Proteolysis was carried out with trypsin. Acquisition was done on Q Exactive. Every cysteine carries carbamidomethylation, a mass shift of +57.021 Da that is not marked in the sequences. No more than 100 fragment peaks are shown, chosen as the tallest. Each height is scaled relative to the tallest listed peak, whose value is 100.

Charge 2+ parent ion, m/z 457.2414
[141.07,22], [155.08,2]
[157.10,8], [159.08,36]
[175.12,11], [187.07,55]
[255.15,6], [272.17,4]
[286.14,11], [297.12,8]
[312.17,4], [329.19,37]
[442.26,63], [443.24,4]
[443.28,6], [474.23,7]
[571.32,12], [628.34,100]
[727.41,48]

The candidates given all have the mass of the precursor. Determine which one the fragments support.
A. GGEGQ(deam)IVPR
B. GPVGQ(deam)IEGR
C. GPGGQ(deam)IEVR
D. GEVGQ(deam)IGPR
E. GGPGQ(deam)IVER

D, i.e. GEVGQ(deam)IGPR. b and y ion matches: 2 for A, 2 for B, 2 for C, 8 for D and 1 for E.

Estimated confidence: 95%
Fragment annotation: GP internal 155.08, VG internal 157.10, a2 159.08, y1 175.12, b2 187.07, y2-NH3 255.15, y2 272.17, b3 286.14, y3-NH3 312.17, y3 329.19, y5 571.32, y6 628.34, y7 727.41